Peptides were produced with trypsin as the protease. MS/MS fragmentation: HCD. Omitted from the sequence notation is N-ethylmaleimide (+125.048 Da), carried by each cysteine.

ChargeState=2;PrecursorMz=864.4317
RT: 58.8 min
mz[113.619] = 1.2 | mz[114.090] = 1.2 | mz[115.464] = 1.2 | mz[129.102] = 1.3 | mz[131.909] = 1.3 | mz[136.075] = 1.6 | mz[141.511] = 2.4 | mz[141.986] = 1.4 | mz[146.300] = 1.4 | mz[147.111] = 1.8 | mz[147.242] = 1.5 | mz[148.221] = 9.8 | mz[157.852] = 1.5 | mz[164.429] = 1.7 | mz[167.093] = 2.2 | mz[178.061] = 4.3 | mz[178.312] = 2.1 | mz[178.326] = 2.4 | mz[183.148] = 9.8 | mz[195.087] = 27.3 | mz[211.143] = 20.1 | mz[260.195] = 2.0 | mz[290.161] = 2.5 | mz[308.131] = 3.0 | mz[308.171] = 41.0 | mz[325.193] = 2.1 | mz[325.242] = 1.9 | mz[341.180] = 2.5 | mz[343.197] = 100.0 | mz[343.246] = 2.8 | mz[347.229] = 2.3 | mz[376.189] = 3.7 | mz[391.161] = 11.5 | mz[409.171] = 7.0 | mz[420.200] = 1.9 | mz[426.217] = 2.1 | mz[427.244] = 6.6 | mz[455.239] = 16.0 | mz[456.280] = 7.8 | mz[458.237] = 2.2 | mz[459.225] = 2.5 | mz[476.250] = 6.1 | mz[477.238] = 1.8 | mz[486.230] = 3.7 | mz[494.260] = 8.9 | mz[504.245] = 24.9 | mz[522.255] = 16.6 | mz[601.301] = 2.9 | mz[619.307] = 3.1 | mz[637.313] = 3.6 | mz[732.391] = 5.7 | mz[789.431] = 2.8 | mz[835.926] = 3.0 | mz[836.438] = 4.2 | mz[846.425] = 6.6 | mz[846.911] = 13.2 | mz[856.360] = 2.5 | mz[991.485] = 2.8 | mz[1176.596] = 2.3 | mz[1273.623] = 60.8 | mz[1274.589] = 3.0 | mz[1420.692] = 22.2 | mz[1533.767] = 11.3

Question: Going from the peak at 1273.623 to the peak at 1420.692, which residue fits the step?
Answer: The peaks are 147.069 apart, matching phenylalanine (F) with residue mass 147.068.

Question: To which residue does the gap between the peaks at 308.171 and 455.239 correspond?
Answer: That is a gap of 147.068, so it matches phenylalanine (F) (residue mass 147.068).

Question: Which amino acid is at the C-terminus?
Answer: K, lysine.

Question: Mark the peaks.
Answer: y1 +K at 147.111; y2 +L at 260.195; y3 +S at 347.229; y7 at 789.431; y9 +SD at 991.485; y12 +PNA at 1273.623; y12(2+) at 637.313; y13 +F at 1420.692; y14 +L at 1533.767; y15(2+) +H at 835.926; b2 +GH at 195.087; b3 +L at 308.171; b4 +F at 455.239; y1-H2O at 129.102; b3-H2O at 290.161; a2 at 167.093; a4 at 427.244

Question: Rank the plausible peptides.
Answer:
1. GHLFPNASDEELASLK (confidence 0.99)

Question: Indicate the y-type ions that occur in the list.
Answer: y1, y2, y3, y7, y9, y12, y13, y14 and y15.

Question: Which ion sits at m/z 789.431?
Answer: m/z 789.431: y7, the last 7 residues (EELASLK), charge 1+.

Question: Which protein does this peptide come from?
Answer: Sugar phosphate phosphatase (RHTO0S_19e01222g, A0A061BH11, Rhodotorula toruloides), residues 355 to 370; the same sequence is also encoded elsewhere (other genes: 2).

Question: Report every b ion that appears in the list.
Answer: b2, b3 and b4.